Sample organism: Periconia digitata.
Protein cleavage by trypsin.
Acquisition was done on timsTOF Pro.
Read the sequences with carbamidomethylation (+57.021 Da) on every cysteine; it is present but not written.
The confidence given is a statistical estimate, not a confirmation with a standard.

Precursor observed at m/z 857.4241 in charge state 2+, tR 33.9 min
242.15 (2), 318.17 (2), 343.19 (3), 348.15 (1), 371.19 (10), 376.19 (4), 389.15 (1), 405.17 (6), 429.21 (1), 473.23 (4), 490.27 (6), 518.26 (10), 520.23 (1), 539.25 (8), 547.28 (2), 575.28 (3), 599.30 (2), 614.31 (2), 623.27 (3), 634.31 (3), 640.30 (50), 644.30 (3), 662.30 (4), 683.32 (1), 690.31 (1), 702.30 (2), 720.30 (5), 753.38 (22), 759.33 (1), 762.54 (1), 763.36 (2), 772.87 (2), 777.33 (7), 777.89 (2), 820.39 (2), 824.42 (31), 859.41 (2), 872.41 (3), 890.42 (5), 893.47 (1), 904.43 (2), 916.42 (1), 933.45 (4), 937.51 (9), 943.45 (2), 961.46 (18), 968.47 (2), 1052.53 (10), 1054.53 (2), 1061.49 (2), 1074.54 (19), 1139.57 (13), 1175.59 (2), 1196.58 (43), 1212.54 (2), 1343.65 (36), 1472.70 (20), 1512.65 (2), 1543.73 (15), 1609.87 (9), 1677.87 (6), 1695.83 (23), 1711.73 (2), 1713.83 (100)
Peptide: GLAEFGSDLAITYNSR
Conf.: secure
Close rivals: none close
Mods: none
Elemental formula: C75H116N20O26
Theoretical neutral mass: 1712.8370 Da
Error: -1.9 ppm
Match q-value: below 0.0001
Source protein: NADP-dependent mannitol dehydrogenase (PDIGIT_LOCUS2583, A0A9W4U528)
Residues: 40-55
Organism: Periconia digitata
Measured neutral mass: 1712.834 Da
Residues the ladder does not order: G1-L2, N14-R16
Fragment ions: b3 242.15, a4 343.19, b4 371.19, y3 376.19, a5 490.27, b5 518.26, y4 539.25, a6 547.28, b6 575.28, y5-NH3 623.27, a7 634.31, y5 640.30, b7-H2O 644.30, b7 662.30, y6 753.38, b8-H2O 759.33, y14-H2O++ 763.36, b8 777.33, y15-NH3++ 820.39, y7 824.42, b9-H2O 872.41, b9 890.42, y8 937.51, b10-H2O 943.45, b10 961.46, y9 1052.53, b11 1074.54, y10 1139.57, b12 1175.59, y11 1196.58, y12 1343.65, y13 1472.70, y14 1543.73, prec 1713.83